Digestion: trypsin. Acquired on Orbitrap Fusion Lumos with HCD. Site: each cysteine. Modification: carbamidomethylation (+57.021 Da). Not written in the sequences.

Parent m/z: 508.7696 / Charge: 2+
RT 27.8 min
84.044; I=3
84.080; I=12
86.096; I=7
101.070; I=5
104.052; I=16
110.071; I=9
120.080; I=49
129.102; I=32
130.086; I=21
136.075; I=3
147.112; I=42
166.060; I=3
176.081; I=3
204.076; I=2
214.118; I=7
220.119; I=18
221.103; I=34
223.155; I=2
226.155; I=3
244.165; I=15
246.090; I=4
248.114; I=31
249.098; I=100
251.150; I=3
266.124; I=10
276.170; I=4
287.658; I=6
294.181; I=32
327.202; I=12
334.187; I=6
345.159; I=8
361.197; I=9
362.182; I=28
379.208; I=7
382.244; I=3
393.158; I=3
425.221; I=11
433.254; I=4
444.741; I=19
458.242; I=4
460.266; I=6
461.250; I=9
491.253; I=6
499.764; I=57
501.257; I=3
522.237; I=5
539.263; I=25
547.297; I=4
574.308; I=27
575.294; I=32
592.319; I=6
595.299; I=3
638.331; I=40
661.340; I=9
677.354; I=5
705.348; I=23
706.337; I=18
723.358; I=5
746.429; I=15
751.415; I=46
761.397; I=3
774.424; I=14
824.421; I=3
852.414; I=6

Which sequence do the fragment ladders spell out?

The precursor sits at m/z 508.7696 with charge 2+, so the neutral mass is 1015.525 Da.

y ions: C-terminus first, starting mass water plus a proton (19.018):
y1 147.112: +128.094 = K
y2 294.181: +147.069 = F
y3 425.221: +131.040 = M
y4 539.263: +114.042 = N
y5 638.331: +99.068 = V
y6 751.415: +113.084 = L/I
From the final y ion to the full peptide (MH+): 265.12 = a gap consistent with H + Q

The b-ion series, read from the N-terminus, with a start of 1.007 (one proton):
b2 266.124: +265.117 = a gap consistent with H + Q
b3 379.208: +113.084 = L/I
b5 592.319: +213.111 = a gap consistent with G + R, or N + V
b6 723.358: +131.039 = M
From the final b ion to the full peptide (MH+, water subtracted): 275.16 = a gap consistent with F + K

Together the steps give [265.117]LVNMFK, with each open stretch written as its mass. Any L could be I.

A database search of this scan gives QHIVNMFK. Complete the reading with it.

Gap 265.117 -> QH (265.117)
Its calculated mass is 1015.527 Da, and the precursor gives 1015.525.

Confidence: 0.99
Fragment matches: immonium Q-NH3 at 84.04; immonium K-NH3 at 84.08; immonium L/I at 86.10; a1 at 101.07; immonium M at 104.05; immonium H at 110.07; immonium F at 120.08; y1-H2O at 129.10; y1-NH3 at 130.09; y1 at 147.11; VN internal at 214.12; HI-CO internal at 223.16; NM internal at 246.09; b2-H2O at 248.11; b2-NH3 at 249.10; HI internal at 251.15; b2 at 266.12; y2-H2O at 276.17; b5-H2O++ at 287.66; y2 at 294.18; IVN internal at 327.20; VNM internal at 345.16; b3-H2O at 361.20; b6++ at 362.18; b3 at 379.21; NMF internal at 393.16; y3 at 425.22; y7++ at 444.74; IVNM internal at 458.24; b4-H2O at 460.27; b4-NH3 at 461.25; p-H2O++ at 499.76; y4-NH3 at 522.24; y4 at 539.26; b5-H2O at 574.31; b5-NH3 at 575.29; b5 at 592.32; y5 at 638.33; b6-H2O at 705.35; b6-NH3 at 706.34; b6 at 723.36; y6 at 751.42; b7-H2O at 852.41